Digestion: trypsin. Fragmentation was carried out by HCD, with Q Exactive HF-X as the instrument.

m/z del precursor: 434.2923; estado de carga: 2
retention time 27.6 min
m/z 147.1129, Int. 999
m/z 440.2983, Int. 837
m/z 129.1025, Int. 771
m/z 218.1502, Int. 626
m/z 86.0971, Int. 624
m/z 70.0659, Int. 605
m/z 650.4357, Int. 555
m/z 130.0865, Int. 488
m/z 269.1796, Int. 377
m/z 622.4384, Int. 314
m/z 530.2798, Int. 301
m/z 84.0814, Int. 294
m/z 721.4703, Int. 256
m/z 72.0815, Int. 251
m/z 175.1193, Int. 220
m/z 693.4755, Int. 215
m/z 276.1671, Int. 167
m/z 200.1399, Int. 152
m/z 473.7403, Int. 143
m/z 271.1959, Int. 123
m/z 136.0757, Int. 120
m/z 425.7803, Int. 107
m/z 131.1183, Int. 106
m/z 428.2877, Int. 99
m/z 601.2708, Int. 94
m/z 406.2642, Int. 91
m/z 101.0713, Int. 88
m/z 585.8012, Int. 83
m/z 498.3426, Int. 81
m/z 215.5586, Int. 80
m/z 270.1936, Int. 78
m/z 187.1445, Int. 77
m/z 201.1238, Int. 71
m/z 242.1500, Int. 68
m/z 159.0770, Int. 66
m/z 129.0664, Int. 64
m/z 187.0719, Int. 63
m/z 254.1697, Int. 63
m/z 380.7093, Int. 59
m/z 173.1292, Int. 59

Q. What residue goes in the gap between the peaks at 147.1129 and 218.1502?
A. The distance between the peaks is 71.0373, which fits the residue mass of alanine (A), 71.0371.

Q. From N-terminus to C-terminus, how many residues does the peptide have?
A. 8 residues.

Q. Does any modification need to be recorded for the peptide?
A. No.

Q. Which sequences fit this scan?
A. RVLAPLAK (90%)

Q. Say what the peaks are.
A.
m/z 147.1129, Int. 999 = y1
m/z 440.2983, Int. 837 = b4
m/z 129.1025, Int. 771 = y1-18
m/z 218.1502, Int. 626 = y2
m/z 86.0971, Int. 624 = immonium L/I
m/z 70.0659, Int. 605 = immonium P
m/z 650.4357, Int. 555 = b6
m/z 130.0865, Int. 488 = y1-17
m/z 269.1796, Int. 377 = b5(2+)
m/z 622.4384, Int. 314 = a6
m/z 530.2798, Int. 301 = ?
m/z 84.0814, Int. 294 = immonium K-17
m/z 721.4703, Int. 256 = b7
m/z 72.0815, Int. 251 = immonium V
m/z 175.1193, Int. 220 = ?
m/z 693.4755, Int. 215 = a7
m/z 276.1671, Int. 167 = ?
m/z 200.1399, Int. 152 = y2-18
m/z 473.7403, Int. 143 = ?
m/z 271.1959, Int. 123 = ?
m/z 136.0757, Int. 120 = ?
m/z 425.7803, Int. 107 = precursor-17(2+)
m/z 131.1183, Int. 106 = ?
m/z 428.2877, Int. 99 = y4
m/z 601.2708, Int. 94 = ?
m/z 406.2642, Int. 91 = ?
m/z 101.0713, Int. 88 = ?
m/z 585.8012, Int. 83 = ?
m/z 498.3426, Int. 81 = ?
m/z 215.5586, Int. 80 = ?
m/z 270.1936, Int. 78 = ?
m/z 187.1445, Int. 77 = ?
m/z 201.1238, Int. 71 = y2-17
m/z 242.1500, Int. 68 = ?
m/z 159.0770, Int. 66 = ?
m/z 129.0664, Int. 64 = ?
m/z 187.0719, Int. 63 = ?
m/z 254.1697, Int. 63 = ?
m/z 380.7093, Int. 59 = ?
m/z 173.1292, Int. 59 = ?

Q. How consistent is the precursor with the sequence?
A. The error is -0.1 ppm, given a calculated m/z of 434.2924.

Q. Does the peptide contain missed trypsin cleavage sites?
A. The number of missed sites is 1: after R1.